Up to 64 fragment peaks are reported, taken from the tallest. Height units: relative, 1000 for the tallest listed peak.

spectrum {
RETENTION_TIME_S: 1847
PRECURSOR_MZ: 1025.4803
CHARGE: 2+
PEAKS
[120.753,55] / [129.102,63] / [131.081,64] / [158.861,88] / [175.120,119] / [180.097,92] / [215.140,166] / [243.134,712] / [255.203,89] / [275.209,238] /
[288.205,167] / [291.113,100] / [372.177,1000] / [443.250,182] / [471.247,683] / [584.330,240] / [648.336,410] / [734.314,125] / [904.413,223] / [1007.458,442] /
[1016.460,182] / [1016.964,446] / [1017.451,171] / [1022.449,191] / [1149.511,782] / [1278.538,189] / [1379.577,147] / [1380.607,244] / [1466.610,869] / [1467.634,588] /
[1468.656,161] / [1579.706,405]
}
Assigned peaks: {"275.209": "y2", "648.336": "y6", "1149.511": "y11", "1278.538": "y12", "1379.577": "y13", "1466.610": "y14", "1579.706": "y15", "904.413": "y17++", "243.134": "b2", "372.177": "b3", "471.247": "b4", "584.330": "b5", "129.102": "y1-H2O", "215.140": "a2", "443.250": "a4", "1016.460": "precursor-H2O++", "1016.964": "precursor-NH3++"}
Putative peptide: LEEVLSTEGAEEN(deam)GNSDKK
ID confidence: 99%
Next best: n/a
Modified residues: deamidation on N13
Elemental formula: C83H136N22O38
Calculated mass: 2048.9386 Da
Protein match: Protein phosphatase 1G (PPM1G, O15355)
Residues: 522-540
Taxon: Homo sapiens
Precursor neutral mass: 2048.946 Da
Order not shown by the fragments: L1-E2, G9-N13, G14-D17

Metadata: The sample derives from Homo sapiens. Digestion enzyme: trypsin. Fragmentation method: HCD.